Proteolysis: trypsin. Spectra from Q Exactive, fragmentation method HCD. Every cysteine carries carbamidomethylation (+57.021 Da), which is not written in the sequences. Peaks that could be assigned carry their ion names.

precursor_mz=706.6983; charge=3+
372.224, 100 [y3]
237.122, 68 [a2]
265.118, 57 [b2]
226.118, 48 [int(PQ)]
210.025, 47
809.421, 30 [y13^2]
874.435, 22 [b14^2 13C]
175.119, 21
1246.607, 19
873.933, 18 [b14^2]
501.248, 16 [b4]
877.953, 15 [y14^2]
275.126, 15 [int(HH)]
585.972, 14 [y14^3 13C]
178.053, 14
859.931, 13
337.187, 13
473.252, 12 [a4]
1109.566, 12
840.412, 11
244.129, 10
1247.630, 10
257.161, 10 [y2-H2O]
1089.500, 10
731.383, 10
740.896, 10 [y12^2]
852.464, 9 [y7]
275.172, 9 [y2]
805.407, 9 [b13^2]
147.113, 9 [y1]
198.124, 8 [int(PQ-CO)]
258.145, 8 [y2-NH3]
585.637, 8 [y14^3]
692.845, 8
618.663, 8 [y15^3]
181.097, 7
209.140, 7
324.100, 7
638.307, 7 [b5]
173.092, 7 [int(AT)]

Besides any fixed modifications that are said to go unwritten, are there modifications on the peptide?
No, there is none to report.

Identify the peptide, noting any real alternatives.
TYVHHNATWRPVFHPQK - very strong, 99%